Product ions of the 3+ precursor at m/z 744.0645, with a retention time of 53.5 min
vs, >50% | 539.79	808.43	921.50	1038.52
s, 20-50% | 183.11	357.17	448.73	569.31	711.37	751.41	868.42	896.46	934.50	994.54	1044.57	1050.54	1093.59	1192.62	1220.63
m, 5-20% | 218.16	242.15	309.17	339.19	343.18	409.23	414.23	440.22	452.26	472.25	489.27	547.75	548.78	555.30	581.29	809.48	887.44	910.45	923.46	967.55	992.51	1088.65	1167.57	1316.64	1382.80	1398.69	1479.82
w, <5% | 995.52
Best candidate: AAPLSRDPTEVTAIGAVEASFK - 90%
Theoretical neutral mass: 2229.1641 Da
Mass error: +3.4 ppm
Intensity explained: 47%
Bonds covered: 10 of 21
Observed mass: 2229.172 Da
Labelled peaks:
- 452.26: y4
- 581.29: y5
- 751.41: y7
- 921.50: y9
- 992.51: y10
- 1093.59: y11
- 1192.62: y12
- 1044.57: y20++
- 711.37: b7
- 808.43: b8
- 1038.52: b10
- 569.31: b11++
- 1479.82: b15
- 887.44: y17-NH3++
- 1220.63: b12-H2O
- 242.15: int. AIG
- 472.25: int. LSRD

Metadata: Digestion protease: trypsin.